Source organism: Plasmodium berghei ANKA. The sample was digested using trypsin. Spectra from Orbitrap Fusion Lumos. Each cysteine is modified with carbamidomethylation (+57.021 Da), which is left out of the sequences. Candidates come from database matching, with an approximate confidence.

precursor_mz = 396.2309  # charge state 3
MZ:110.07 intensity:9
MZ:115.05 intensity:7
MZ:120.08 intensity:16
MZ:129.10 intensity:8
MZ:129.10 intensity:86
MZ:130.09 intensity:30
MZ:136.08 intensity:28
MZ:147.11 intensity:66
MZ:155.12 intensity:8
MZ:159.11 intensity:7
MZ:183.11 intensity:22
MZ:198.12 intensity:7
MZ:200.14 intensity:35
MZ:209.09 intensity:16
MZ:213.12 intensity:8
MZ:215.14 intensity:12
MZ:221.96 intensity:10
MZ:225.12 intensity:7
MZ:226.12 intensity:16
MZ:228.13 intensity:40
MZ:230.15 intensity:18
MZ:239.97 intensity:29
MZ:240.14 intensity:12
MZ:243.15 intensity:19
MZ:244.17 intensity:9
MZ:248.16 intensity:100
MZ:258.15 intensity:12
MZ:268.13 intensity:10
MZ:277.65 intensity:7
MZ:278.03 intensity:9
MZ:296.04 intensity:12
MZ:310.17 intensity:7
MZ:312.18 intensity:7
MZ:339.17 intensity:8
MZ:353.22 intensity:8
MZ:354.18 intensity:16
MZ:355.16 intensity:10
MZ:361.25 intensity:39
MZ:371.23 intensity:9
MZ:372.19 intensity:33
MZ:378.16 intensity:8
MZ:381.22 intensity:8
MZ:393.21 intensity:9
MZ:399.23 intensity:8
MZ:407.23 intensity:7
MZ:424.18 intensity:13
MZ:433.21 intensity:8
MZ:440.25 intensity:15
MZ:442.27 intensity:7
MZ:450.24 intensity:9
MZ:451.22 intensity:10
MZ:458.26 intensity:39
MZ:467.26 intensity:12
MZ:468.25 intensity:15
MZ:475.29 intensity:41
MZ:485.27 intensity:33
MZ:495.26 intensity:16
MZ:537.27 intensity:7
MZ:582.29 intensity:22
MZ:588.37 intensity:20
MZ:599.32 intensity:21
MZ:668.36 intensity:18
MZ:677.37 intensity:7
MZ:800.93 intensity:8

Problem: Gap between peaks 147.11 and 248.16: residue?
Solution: Gap: 101.05 | Match: threonine (T) | Residue mass: 101.05

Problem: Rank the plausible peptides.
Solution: NKELNLNITK
How sure: 95%

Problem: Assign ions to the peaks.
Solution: 129.10 y1-H2O, 130.09 y1-NH3, 147.11 y1, 200.14 int. LN-CO, 215.14 int. IT, 226.12 b2-NH3, 228.13 int. LN, 230.15 y2-H2O, 240.14 int. KE-H2O, 243.15 b2, 248.16 y2, 258.15 int. KE, 353.22 int. KEL-H2O, 354.18 b3-H2O, 355.16 b3-NH3, 361.25 y3, 371.23 int. KEL, 372.19 b3, 442.27 int. LNIT, 458.26 y4-NH3, 467.26 b4-H2O, 468.25 b4-NH3, 475.29 y4, 485.27 b4, 582.29 b5-NH3, 588.37 y5, 599.32 b5

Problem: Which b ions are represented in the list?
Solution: b2, b3, b4 and b5.